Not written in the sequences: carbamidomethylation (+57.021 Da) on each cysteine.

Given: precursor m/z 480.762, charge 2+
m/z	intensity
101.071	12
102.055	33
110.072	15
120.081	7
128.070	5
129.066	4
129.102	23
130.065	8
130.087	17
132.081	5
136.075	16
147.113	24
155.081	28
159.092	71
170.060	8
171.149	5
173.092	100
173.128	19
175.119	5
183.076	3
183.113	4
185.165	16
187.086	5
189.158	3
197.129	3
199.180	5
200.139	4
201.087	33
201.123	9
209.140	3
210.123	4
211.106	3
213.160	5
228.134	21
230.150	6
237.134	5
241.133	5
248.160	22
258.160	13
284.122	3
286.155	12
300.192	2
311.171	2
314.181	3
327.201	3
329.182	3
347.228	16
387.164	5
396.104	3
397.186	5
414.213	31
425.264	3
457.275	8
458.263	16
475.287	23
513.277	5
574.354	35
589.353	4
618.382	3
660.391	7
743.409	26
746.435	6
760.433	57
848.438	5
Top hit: AEWVQVTK (confident)
Modified residues: none | Formula: C44H69N11O13 | Monoisotopic mass: 959.5076 Da | Intensity explained: 75% | Backbone bonds with an ion: 6 of 7 | From protein: Titin isoform X1 (ttn.2, A0AC58GHF7) | Protein's organism: Danio rerio | Order not fixed by the main ion series: A1-E2
Fragment ions: 101.071 is imm. Q; 102.055 is imm. E; 129.102 is y1-H2O; 130.087 is y1-NH3; 147.113 is y1; 159.092 is imm. W; 173.092 is a2; 173.128 is internal VT-CO; 183.076 is b2-H2O; 183.113 is internal VT-H2O; 200.139 is internal VQ-CO; 201.087 is b2; 201.123 is internal VT; 228.134 is internal VQ; 230.150 is y2-H2O; 248.160 is y2; 258.160 is internal WV-CO; 286.155 is internal WV; 311.171 is internal QVT-H2O; 327.201 is internal VQV; 329.182 is internal QVT; 347.228 is y3; 387.164 is b3; 414.213 is internal WVQ; 457.275 is y4-H2O; 458.263 is y4-NH3; 475.287 is y4; 574.354 is y5; 743.409 is y6-NH3; 760.433 is y6

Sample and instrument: Sample species: Danio rerio. Recorded for this sample: material: larval heads. Protein cleavage by trypsin. What were the spectra measured on? Q Exactive. Charge deconvolution was applied to those fragments whose charge was readable.